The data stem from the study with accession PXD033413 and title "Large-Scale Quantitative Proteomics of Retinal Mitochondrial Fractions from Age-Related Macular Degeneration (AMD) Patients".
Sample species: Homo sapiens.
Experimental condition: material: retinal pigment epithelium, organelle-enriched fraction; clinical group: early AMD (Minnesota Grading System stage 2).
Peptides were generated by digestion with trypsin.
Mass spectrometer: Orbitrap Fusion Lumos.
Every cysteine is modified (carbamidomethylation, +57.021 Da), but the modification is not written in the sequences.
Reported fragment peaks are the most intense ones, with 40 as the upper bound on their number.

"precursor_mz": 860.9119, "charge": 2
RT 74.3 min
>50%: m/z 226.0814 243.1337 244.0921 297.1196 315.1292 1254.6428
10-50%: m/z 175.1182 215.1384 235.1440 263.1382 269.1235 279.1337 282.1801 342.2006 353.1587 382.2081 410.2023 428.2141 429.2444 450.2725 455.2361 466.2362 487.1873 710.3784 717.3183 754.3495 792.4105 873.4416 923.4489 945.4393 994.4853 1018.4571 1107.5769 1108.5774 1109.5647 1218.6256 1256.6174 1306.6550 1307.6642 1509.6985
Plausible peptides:
- DGNQAQLAMSHLNGHK (0.90)
Molecular formula: C70H113N25O24S | Precursor error: -1.1 ppm | Matched intensity: 17% | Bond coverage: 6 of 15 | Source protein: Polypyrimidine tract-binding protein 1 (PTBP1, P26599) | Species: Homo sapiens | Precursor neutral mass: 1719.809 Da
Ion assignments: 455.2361 -> y4, 792.4105 -> y7, 923.4489 -> y8, 994.4853 -> y9, 1107.5769 -> y10, 1306.6550 -> y12, 1108.5774 -> y10 M+1, 1307.6642 -> y12 M+1